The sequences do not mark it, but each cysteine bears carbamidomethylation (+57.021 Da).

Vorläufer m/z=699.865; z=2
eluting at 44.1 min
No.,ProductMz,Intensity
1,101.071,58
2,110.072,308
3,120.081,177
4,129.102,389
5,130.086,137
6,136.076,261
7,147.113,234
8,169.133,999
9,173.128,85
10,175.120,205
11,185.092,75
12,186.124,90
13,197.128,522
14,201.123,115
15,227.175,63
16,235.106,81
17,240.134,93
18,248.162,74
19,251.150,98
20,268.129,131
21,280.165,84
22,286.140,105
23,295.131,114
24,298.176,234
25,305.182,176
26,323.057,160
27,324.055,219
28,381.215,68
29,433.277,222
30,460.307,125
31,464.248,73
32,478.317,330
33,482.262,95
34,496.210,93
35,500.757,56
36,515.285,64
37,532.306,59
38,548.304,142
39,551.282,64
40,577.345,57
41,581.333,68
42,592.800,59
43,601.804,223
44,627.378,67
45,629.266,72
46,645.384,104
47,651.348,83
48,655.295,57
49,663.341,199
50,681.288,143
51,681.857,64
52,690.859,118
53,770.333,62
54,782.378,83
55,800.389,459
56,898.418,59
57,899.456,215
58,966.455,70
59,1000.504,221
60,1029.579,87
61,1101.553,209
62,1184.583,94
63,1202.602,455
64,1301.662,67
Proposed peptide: PVTTTVHDDKGTK
Certainty: almost certain
Molecular formula: C59H99N17O22
Calculated monoisotopic mass: 1397.7151 Da
Explained intensity: 64%
Protein: 3-ketoacyl-CoA thiolase, peroxisomal (ACAA1, P09110)
Species: Homo sapiens
Observed mass: 1397.715 Da
Order not shown by the fragments: H7-D8
Identified fragments: 110.072 is Imm-H, 129.102 is y1-H2O+, 130.086 is y1-NH3+, 147.113 is y1+, 169.133 is a2+, 173.128 is internal VT-CO, 186.124 is internal KG, 197.128 is b2+, 201.123 is internal VT, 248.162 is y2+, 280.165 is b3-H2O+, 298.176 is b3+, 305.182 is y3+, 381.215 is b4-H2O+, 433.277 is y4+, 482.262 is b5-H2O+, 500.757 is y9++, 548.304 is y5+, 551.282 is y10++, 581.333 is b6-H2O+, 592.800 is y11-H2O++, 601.804 is y11++, 690.859 is parent-H2O++, 782.378 is y7-H2O+, 800.389 is y7+, 899.456 is y8+, 966.455 is b9+, 1000.504 is y9+, 1101.553 is y10+, 1184.583 is y11-H2O+, 1202.602 is y11+, 1301.662 is y12+

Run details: Sample organism: Homo sapiens. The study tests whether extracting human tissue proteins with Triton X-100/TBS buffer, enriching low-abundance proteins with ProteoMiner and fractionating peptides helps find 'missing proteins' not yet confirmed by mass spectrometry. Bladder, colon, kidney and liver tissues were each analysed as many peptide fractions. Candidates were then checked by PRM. Conditions of this sample: material: liver tissue; method: LC-MS/MS, Q Exactive HF. Precursor fragmentation: HCD.